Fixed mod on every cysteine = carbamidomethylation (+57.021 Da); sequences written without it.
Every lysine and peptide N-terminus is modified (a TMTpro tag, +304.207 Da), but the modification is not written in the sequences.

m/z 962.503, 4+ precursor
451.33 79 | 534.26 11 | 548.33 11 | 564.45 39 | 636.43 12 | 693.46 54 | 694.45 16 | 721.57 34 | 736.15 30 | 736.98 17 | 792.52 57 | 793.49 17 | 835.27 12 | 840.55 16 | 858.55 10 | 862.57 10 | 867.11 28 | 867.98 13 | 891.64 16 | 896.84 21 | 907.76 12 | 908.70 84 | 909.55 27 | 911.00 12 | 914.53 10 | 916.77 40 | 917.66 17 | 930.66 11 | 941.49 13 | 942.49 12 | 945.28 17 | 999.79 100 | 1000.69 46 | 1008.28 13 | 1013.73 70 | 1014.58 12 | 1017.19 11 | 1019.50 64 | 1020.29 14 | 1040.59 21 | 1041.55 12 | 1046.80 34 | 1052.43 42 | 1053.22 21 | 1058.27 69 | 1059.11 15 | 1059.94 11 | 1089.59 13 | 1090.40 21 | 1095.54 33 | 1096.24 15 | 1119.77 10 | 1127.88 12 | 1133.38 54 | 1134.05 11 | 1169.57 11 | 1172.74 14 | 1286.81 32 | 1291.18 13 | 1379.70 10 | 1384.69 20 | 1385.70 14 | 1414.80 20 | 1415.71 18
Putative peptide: SYEDDVEELGLNFTVVNNDLGEAQVVELK 0.90
Chemical formula: C157[13C]14H270N36[15N]4O59 | Theoretical neutral mass: 3845.9708 Da | Share of listed intensity explained: 41% | Bonds covered: 11 of 28 | Source protein: Ubiquitin-protein ligase E3C (UBE3C, Q15386) | Location: 875-903 | Species: Homo sapiens | Order not fixed by the main ion series: S1-D5, V6-L9, G10-N12, F13-V15, N17-A23
Identified fragments: 451.33 = y1, 564.45 = y2, 693.46 = y3, 694.45 = y3 M+1, 792.52 = y4, 793.49 = y4 M+1, 867.11 = y13++, 891.64 = y5, 914.53 = b5, 916.77 = y14++, 999.79 = b15-H2O++, 1019.50 = y6, 1058.27 = b16++, 1090.40 = y17++, 1384.69 = b9, 1385.70 = b9 M+1, 1414.80 = b23++

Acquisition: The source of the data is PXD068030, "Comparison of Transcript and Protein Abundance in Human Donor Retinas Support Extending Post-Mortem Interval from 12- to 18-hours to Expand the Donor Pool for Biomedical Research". This one is from Homo sapiens. The proteins were cleaved with trypsin. Setup: Orbitrap Eclipse, CID. Fragment tolerance: 0.5 m/z.